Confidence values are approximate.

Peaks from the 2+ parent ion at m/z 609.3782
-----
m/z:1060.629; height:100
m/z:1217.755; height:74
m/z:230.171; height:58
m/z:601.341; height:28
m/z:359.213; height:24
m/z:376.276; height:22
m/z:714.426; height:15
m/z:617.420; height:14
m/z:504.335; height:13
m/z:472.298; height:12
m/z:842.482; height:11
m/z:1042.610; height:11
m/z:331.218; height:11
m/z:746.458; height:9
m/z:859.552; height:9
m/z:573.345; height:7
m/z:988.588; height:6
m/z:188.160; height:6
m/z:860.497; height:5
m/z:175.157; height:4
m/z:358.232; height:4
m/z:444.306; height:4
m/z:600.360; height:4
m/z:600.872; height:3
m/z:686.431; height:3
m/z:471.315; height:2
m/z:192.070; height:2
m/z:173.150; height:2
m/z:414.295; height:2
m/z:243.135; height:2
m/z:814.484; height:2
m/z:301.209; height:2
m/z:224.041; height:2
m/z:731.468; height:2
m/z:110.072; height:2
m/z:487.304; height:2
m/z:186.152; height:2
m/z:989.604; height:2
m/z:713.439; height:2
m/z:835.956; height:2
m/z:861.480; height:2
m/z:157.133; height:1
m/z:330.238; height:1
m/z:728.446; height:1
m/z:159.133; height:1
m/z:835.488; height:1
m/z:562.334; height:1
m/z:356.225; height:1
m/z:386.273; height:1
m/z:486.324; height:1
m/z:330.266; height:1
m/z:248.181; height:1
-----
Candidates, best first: {"LLSLC(+71.04)LQK(+229.16)": "outside chance, 15%", "(+229.16)-ELEALGK(+229.16)": "outside chance, 15%"}
Different peptides fit this precursor.
Measured neutral mass: 1216.742 Da
Fragment ions, assuming the first: 1217.76 -> prec, 230.17 -> intact tag, 601.34 -> b5, 376.28 -> y1, 714.43 -> b6, 617.42 -> y3, 504.34 -> y2, 842.48 -> b7, 573.35 -> a5, 600.87 -> prec-NH3^2, 686.43 -> a6, 814.48 -> a7, 487.30 -> y2-NH3, 486.32 -> y2-H2O

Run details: Biological source: Mus musculus. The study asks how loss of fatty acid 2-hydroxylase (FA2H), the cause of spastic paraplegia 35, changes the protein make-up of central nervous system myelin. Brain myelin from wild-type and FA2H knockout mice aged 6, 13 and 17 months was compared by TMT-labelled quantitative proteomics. Experimental condition: material: brain myelin; mixed conditions: wild type and FA2H knockout at 6, 13 and 17 months. Digestion of the proteins employed trypsin. The instrument used was LTQ Orbitrap Velos. Fragment m/z values are singly charged equivalents where a charge could be assigned, and as recorded otherwise.